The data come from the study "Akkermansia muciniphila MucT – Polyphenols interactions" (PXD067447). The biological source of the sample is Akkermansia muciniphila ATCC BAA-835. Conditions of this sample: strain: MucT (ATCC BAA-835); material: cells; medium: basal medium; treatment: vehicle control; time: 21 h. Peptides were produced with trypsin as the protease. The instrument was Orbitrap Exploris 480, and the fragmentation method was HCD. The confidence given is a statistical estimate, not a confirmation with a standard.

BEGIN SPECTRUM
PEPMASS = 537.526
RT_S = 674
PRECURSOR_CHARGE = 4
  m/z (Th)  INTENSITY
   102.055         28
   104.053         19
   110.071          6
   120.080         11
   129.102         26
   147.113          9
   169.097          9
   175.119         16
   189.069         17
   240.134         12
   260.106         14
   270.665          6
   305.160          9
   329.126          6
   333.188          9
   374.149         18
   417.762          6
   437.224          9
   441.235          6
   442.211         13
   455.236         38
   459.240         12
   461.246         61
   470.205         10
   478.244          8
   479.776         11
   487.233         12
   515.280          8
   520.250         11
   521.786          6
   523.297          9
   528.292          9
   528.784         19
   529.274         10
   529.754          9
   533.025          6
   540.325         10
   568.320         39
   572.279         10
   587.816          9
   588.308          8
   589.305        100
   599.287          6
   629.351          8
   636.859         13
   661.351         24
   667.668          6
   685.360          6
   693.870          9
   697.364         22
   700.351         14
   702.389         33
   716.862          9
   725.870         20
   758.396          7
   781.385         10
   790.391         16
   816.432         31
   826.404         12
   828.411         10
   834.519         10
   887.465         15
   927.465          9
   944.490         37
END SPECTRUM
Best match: NRPSLEEFEKKM[Oxidation]ETHKK
Confidence: very likely, 90%
Modifications: oxidation on M12 | Molecular formula: C92H151N27O30S | Calculated monoisotopic mass: 2146.0841 Da | Bonds covered: 7 of 16 | Protein's organism: Akkermansia muciniphila | Precursor neutral mass: 2146.075 Da | Residues the ladder does not order: N1-S4, K10-K16
Fragment matches: 147.113 = y1, 523.297 = y8 2+, 587.816 = y9 2+, 661.351 = y10 2+, 441.235 = y10 3+, 725.870 = y11 2+, 790.391 = y12 2+, 455.236 = b4, 568.320 = b5, 697.364 = b6, 826.404 = b7, 667.668 = b16 3+, 129.102 = y1-H2O, 629.351 = y10-CH4SO 2+, 693.870 = y11-CH4SO 2+, 716.862 = y11-H2O 2+, 758.396 = y12-CH4SO 2+, 781.385 = y12-H2O 2+, 437.224 = b4-H2O, 540.325 = a5, 533.025 = prec-H2O 4+, 102.055 = immonium E, 104.053 = immonium M, 110.071 = immonium H, 120.080 = immonium F
Further peaks fit a co-eluting peptide: MGANIQGAGTR/2 at m/z 538.27, with 175.119 = y1, 189.069 = b2, 260.106 = b3, 333.188 = y3, 374.149 = b4, 461.246 = y5, 487.233 = b5, 589.305 = y6, 702.389 = y7, 816.432 = y8, 887.465 = y9, 944.490 = y10